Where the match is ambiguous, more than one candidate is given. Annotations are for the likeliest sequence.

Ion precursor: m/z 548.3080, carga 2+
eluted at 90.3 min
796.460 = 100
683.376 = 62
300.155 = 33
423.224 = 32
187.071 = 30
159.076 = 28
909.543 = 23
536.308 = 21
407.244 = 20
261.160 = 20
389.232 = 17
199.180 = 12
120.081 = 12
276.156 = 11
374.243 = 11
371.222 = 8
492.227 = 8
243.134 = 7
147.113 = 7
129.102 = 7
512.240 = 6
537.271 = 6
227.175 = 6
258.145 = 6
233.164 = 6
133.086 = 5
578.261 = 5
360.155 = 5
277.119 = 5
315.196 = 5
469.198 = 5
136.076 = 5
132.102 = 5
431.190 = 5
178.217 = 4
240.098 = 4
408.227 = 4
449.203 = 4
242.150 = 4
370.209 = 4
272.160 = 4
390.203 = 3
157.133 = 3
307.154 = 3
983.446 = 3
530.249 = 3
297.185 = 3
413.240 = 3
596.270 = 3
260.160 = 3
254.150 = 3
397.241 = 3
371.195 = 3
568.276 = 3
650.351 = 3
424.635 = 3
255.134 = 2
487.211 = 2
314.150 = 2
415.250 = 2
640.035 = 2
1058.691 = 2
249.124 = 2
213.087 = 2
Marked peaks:
| m/z | ion |
|---|---|
| 147.113 | y1 |
| 276.156 | y2 |
| 423.224 | y3 |
| 536.308 | y4 |
| 683.376 | y5 |
| 796.460 | y6 |
| 909.543 | y7 |
| 187.071 | b2 |
| 300.155 | b3 |
| 413.240 | b4 |
| 129.102 | y1-H2O |
| 258.145 | y2-H2O |
| 159.076 | a2 |
| 272.160 | a3 |
| 199.180 | internal IL-CO |
| 227.175 | internal IL |
| 233.164 | internal LF-CO |
| 249.124 | internal FE-CO |
| 261.160 | internal LF |
| 277.119 | internal FE |
| 374.243 | internal ILF |
| 390.203 | internal IFE |
| 408.227 | internal FIF |
| 537.271 | internal FIFE |
| 120.081 | immonium F |
Putative peptide: DAILFIFEK 99%
Modifications: none; Formula: C54H82N10O14; Mass error: +0.2 ppm; Explained intensity: 71%; Bonds covered: 7 of 8; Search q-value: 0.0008; Protein match: Ral GTPase-activating protein subunit alpha-1 (RALGAPA1, Q6GYQ0); Location: 82-90; Order taken from the database: D1-A2

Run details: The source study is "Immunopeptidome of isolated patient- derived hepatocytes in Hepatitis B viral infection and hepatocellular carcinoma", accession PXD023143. organism=Homo sapiens. Conditions of this sample: extract: HLA-I bound peptides (immunoprecipitation). No protease was used to prepare these peptides. Recorded with HCD fragmentation (instrument: Orbitrap Fusion Lumos).